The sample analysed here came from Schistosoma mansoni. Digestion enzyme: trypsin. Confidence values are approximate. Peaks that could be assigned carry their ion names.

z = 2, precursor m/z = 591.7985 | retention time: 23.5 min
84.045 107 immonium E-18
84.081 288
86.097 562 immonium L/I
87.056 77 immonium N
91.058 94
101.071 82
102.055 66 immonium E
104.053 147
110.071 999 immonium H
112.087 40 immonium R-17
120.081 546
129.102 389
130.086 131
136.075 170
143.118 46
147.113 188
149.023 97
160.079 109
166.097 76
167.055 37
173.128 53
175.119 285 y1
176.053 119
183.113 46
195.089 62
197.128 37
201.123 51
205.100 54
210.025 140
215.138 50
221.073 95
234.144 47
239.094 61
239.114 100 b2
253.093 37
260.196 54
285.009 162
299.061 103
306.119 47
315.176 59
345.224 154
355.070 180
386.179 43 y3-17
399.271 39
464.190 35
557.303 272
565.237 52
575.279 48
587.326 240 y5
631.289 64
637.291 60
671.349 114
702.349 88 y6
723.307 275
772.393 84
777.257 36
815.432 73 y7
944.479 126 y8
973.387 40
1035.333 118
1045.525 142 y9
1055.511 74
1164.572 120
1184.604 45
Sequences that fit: {"HTEIDAINNR": "99%"}
Precursor error: +3.0 ppm; Explained intensity: 35%; Cleavages seen: 6 of 9; From protein: Putative rhoptry associated membrane antigen (A0A3Q0KHA7); Protein positions: 508-517; Species: Schistosoma mansoni; Precursor neutral mass: 1181.582 Da; Order taken from the database: A6-N9